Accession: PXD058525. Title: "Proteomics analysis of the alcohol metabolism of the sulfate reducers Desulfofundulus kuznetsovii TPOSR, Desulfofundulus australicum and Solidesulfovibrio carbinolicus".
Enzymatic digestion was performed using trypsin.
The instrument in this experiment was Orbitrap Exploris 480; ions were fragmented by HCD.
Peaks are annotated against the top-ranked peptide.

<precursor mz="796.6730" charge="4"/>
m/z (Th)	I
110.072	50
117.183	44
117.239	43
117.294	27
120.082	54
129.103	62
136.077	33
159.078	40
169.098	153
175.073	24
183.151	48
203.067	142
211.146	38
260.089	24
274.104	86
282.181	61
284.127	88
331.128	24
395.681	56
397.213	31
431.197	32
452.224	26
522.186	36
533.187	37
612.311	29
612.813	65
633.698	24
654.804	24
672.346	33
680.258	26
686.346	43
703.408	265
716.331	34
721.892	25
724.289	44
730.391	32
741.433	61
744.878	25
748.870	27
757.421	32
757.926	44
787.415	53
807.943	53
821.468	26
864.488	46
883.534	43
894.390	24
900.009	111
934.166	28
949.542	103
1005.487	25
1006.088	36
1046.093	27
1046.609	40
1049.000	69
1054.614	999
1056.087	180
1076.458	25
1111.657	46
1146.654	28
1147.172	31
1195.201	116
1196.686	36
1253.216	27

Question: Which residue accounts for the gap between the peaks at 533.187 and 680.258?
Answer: Taking the difference yields 147.071, in agreement with phenylalanine (F), residue mass 147.068.

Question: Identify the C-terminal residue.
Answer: Arginine, symbol R.

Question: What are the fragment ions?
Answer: 821.47 -> y6; 721.89 -> y12²⁺; 757.42 -> y13²⁺ +A; 807.94 -> y14²⁺ +T; 864.49 -> y15²⁺ +L; 900.01 -> y16²⁺ +A; 949.54 -> y17²⁺ +V; 1006.09 -> y18²⁺ +I; 1054.61 -> y19²⁺ +P; 703.41 -> y19³⁺; 1146.65 -> y21²⁺ +AI; 1195.20 -> y22²⁺ +P; 203.07 -> b2 +SD; 274.10 -> b3 +A; 533.19 -> b6 +SGD; 680.26 -> b7 +F; 1076.46 -> b11; 1046.09 -> y19-NH3²⁺; 175.07 -> a2; 159.08 -> int AS; 169.10 -> int PA; 183.15 -> int IP-CO; 211.15 -> int IP; 260.09 -> int SGD; 282.18 -> int PAI; 284.13 -> int DPA; 331.13 -> int DASG; 397.21 -> int DPAI; 431.20 -> int FDPA; 110.07 -> imm H; 120.08 -> imm F; 757.93 -> y13²⁺ 13C

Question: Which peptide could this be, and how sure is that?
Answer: SDASGDFDPAIPIVALTAHALKGDRETFLR
P(correct): 0.99

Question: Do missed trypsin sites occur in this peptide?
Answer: 2, namely after K22 and R25.

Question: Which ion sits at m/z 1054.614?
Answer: The peak at m/z 1054.614 belongs to y19²⁺, i.e. the last 19 residues (PIVALTAHALKGDRETFLR), charge 2+.

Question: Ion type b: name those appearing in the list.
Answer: b2, b3, b6, b7 and b11.